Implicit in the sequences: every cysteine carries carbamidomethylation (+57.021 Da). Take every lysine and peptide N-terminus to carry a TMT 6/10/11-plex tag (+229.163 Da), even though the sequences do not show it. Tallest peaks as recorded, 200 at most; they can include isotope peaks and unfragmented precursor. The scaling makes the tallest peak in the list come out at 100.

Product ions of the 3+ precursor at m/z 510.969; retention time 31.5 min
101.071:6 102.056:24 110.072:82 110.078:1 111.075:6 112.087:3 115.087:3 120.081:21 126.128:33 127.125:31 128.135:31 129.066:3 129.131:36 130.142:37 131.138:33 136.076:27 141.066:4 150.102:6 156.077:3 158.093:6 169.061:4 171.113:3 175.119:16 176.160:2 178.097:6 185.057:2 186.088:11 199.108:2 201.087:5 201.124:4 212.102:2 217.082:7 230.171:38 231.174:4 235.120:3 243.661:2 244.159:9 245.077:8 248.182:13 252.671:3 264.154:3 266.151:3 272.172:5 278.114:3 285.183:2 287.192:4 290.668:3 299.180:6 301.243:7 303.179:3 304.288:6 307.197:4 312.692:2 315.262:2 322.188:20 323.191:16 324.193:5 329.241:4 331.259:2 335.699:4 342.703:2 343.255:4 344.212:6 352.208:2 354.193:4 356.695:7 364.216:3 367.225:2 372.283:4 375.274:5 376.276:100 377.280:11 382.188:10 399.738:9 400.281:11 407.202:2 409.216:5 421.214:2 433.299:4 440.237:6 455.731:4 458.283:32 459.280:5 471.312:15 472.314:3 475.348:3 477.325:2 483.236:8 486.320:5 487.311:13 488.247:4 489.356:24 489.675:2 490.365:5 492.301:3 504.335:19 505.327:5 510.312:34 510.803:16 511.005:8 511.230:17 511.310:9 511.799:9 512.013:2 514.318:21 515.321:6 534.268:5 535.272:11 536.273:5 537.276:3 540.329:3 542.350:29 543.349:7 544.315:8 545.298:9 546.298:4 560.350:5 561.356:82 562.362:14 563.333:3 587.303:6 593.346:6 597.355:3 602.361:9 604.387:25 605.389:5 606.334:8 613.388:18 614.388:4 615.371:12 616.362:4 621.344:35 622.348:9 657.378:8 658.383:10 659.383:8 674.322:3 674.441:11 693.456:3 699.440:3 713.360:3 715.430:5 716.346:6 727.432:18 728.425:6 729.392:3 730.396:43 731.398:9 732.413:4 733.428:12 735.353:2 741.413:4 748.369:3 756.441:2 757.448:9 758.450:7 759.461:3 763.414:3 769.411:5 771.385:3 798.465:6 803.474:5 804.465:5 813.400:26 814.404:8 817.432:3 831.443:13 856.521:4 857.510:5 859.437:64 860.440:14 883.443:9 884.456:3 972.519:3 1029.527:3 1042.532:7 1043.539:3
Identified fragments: 101.071 (immonium Q), 102.056 (immonium E), 126.128 (tag reporter), 127.125 (tag reporter), 128.135 (tag reporter), 129.131 (tag reporter), 130.142 (tag reporter), 131.138 (tag reporter), 230.171 (intact tag), 231.174 (intact tag isotope), 315.262 (a1), 343.255 (b1), 376.276 (y1), 377.280 (y1 isotope), 471.312 (b2), 472.314 (b2 isotope), 489.356 (y2), 490.365 (y2 isotope), 542.350 (b3), 543.349 (b3 isotope), 604.387 (y3), 605.389 (y3 isotope), 613.388 (b4), 614.388 (b4 isotope), 727.432 (b5), 733.428 (y4), 798.465 (b6), 804.465 (y5), 972.519 (y7-NH3), 1042.532 (b8), 1043.539 (b8 isotope)
Shortlist:
1. LQAANAEDIK (99%)
Mods: only the fixed ones
Monoisotopic mass: 1529.8819 Da
Backbone bonds with an ion: 9 of 9
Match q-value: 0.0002
Source protein: Nucleobindin-1 (Nucb1, Q63083)
Protein's organism: Rattus norvegicus
Order taken from the database: none
Probable co-eluting peptide: GLNTDELGQK (3+), giving 504.335 (y2), 514.318 (b3), 561.356 (y3), 674.441 (y4), 730.396 (b5), 859.437 (b6)

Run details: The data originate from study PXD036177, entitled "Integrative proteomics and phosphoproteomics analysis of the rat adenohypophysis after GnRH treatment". Sample origin: Rattus norvegicus. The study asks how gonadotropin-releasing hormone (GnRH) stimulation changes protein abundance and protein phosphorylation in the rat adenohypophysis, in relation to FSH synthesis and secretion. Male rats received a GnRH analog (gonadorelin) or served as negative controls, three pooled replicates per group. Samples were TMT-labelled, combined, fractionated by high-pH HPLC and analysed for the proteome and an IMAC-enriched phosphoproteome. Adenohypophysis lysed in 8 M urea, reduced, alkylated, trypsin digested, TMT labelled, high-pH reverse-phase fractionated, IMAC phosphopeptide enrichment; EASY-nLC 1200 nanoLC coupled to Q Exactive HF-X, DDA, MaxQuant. The enzyme used for digestion was trypsin. Note that fragmentation was by HCD.